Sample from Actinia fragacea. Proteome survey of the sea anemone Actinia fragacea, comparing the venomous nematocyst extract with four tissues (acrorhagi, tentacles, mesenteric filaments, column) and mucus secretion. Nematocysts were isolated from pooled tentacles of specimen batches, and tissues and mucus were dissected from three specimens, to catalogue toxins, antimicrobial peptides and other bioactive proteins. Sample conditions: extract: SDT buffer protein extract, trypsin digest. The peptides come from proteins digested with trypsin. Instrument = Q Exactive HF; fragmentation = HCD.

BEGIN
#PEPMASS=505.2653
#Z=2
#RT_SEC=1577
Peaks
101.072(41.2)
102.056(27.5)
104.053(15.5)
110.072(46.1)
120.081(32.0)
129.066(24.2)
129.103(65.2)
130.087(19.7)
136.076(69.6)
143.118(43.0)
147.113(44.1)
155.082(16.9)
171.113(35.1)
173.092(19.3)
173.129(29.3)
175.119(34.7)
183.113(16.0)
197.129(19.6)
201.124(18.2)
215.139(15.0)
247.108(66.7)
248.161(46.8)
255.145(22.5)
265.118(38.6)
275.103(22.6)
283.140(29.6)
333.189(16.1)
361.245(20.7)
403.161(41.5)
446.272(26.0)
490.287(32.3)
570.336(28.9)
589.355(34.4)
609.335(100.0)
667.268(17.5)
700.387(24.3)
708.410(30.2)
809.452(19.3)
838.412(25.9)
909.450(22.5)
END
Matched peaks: y1 +K 147.113, y2 +T 248.161, y3 +I 361.245, y4 +E 490.287, y5 +V 589.355, y1-H2O 129.103, y1-NH3 130.087, y6-NH3 700.387, b2-H2O 275.103, b3-H2O 403.161, a1 102.056, a2 265.118, imm Q 101.072, imm Y 136.076
Possible sequences:
#1 EYQVEITK (0.99)
Modified residues: none
Formula: C45H72N10O16
Error: +3.2 ppm
Bond coverage: 5 of 7
Source protein: Major antigen-like (LOC116302485, A0A6P8ILG1)
Location: 2655-2662
Peptide ends: one end was not made by the enzyme